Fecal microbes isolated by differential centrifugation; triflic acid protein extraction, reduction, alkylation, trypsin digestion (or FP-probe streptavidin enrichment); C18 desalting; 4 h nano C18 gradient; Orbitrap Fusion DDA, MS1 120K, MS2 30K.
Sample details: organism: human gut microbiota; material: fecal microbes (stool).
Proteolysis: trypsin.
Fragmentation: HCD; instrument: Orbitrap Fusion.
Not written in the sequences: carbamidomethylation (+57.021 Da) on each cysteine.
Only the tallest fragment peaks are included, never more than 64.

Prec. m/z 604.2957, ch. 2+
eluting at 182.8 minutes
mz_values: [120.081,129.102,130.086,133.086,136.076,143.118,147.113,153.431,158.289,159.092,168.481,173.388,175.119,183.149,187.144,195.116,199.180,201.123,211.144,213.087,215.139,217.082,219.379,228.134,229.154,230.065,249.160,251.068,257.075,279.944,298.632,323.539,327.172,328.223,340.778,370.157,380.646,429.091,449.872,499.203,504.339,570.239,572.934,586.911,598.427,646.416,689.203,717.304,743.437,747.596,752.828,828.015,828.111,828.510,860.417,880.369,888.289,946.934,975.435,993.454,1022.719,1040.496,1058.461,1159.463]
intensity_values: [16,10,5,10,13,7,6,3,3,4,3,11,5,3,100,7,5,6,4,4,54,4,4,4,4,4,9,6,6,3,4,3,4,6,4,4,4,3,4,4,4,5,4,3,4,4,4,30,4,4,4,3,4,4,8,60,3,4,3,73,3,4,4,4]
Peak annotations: 187.144 [a2], 993.454 [y8], 880.369 [y7], 215.139 [b2], 717.304 [y6], 120.081 [imm. F], 136.076 [imm. Y], 328.223 [b3], 257.075 [y2], 201.123 [int(IS)], 570.239 [y5], 499.203 [y4], 370.157 [y3], 975.435 [y8-H2O]
Likeliest peptide: TLLYFAEISE and a sodium ion in place of a proton (+21.982 Da), position not fixed by the fragments (90%)
Measured neutral mass: 1206.577 Da